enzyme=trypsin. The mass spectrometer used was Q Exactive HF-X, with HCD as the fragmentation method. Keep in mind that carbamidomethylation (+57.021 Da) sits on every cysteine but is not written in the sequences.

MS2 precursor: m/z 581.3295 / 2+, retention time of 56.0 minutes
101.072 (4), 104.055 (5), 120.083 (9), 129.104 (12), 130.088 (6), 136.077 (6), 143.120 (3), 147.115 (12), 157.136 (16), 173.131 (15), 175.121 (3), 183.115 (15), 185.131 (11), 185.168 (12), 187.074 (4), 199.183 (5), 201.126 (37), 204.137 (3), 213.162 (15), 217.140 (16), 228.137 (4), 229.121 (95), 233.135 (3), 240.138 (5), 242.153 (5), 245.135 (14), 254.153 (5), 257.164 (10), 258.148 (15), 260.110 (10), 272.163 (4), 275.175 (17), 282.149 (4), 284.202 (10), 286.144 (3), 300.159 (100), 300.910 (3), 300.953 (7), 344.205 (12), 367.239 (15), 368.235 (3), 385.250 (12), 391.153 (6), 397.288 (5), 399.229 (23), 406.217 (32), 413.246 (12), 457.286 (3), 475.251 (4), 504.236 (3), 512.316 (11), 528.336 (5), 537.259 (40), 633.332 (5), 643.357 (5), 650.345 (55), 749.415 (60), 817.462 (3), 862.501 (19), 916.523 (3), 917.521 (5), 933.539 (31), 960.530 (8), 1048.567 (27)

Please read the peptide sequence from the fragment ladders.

Converting the precursor at m/z 581.3295 (2+) to neutral mass gives 1160.644 Da.

y ladder, starting at 19.018 for water plus a proton, read from the C-terminus:
y1 147.115: +128.097 = K
y2 275.175: +128.060 = Q
y3 406.217: +131.042 = M
y4 537.259: +131.042 = M
y5 650.345: +113.086 = L/I
y6 749.415: +99.070 = V
y7 862.501: +113.086 = L/I
y8 933.539: +71.038 = A
y9 1048.567: +115.028 = D
Whole peptide (MH+) minus the last y ion: 113.08 = L/I

b ladder, starting at 1.007 for a proton, read from the N-terminus:
b2 229.121: +228.114 = a mass that would fit D + L/I, or E + V
b3 300.159: +71.038 = A
b4 413.246: +113.087 = L/I
b5 512.316: +99.070 = V

The matched peptide reads IDALVIMMQK and has a calculated mass of 1160.630 Da. The masses do not tell L from I, so that choice is not read from the ladders.

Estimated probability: 99%
Peak labels:
101.072,imm. Q
104.055,imm. M
129.104,y1-H2O
130.088,y1-NH3
147.115,y1
157.136,AL-CO internal
185.131,AL internal
185.168,LV-CO internal
187.074,DA internal
201.126,a2
213.162,LV internal
217.140,IM-CO internal
229.121,b2
245.135,IM internal
257.164,y2-H2O
258.148,y2-NH3
260.110,MQ internal
272.163,a3
275.175,y2
282.149,b3-H2O
284.202,ALV internal
300.159,b3
344.205,VIM internal
385.250,a4
391.153,MMQ internal
397.288,ALVI internal
399.229,DALV internal
406.217,y3
413.246,b4
475.251,VIMM internal
504.236,IMMQ internal
512.316,b5
537.259,y4
650.345,y5
749.415,y6
862.501,y7
933.539,y8
1048.567,y9